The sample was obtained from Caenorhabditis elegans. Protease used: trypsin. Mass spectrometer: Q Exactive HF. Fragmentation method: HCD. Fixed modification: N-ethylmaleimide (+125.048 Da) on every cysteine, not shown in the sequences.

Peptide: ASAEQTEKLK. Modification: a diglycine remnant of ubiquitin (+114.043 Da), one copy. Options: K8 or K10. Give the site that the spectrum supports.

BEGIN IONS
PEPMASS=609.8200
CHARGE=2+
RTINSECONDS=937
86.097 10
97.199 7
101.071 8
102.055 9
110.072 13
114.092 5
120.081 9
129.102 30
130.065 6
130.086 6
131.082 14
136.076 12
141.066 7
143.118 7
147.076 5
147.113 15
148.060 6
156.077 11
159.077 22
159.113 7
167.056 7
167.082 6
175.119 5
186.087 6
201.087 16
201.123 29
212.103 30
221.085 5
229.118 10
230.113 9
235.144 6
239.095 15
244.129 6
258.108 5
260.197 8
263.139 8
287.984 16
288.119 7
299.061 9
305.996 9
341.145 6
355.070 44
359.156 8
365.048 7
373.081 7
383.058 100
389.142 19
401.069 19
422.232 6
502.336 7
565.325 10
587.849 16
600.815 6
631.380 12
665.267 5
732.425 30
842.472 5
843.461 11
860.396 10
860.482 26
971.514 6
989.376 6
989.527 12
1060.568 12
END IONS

K8 is the site: ASAEQTEK[GG]LK. Ion(s) y1 at 147.113 and y2 at 260.197: match for K8, no match for K10.

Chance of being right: 0.99
Fragment ions: 212.10 [b3-H2O], 129.10 [y1-H2O], 732.43 [y5], 860.48 [y6], 159.08 [b2], 147.11 [y1], 131.08 [a2], 1060.57 [y8], 989.53 [y7], 631.38 [y4], 843.46 [y6-NH3], 86.10 [imm L/I], 230.11 [b3], 102.06 [imm E], 260.20 [y2], 359.16 [b4], 101.07 [imm Q], 502.34 [y3], 141.07 [b2-H2O], 288.12 [SAE internal], 422.23 [y6-NH3++], 600.82 [precursor-H2O++], 341.15 [b4-H2O], 130.09 [y1-NH3], 971.51 [y7-H2O], 842.47 [y6-H2O]